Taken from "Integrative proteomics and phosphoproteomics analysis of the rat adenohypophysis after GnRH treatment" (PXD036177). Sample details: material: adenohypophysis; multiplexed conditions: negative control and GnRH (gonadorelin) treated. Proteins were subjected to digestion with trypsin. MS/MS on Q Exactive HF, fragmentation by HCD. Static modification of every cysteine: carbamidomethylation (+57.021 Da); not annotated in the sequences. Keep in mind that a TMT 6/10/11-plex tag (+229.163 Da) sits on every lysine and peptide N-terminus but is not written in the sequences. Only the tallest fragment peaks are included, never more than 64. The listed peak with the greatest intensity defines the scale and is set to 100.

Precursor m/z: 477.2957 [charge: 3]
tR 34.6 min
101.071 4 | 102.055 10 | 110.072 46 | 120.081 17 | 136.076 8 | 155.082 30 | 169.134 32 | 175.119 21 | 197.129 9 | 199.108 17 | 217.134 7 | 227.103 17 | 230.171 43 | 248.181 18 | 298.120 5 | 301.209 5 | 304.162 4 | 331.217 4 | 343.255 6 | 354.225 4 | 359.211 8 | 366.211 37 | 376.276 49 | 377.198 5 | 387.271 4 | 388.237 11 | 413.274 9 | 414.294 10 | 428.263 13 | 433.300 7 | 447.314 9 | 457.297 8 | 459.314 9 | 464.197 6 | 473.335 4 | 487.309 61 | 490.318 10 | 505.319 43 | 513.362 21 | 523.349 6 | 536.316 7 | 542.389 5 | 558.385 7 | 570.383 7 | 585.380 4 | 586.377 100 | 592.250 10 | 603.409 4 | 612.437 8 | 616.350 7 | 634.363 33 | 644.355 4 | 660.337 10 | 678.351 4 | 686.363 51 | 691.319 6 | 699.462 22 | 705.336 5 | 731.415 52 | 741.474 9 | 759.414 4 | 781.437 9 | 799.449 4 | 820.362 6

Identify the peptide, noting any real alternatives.
ASVVIPEEK
ID confidence: almost certain

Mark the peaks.
imm(E) = 102.055, internal PE-CO = 199.108, internal PE = 227.103, whole tag = 230.171, b1+ = 301.209, y4++ = 366.211, y1+ = 376.276, b2+ = 388.237, a3+ = 459.314, b3+ = 487.309, y2+ = 505.319, a4+ = 558.385, b4+ = 586.377, y3-H2O+ = 616.350, y3+ = 634.363, b5+ = 699.462, y4+ = 731.415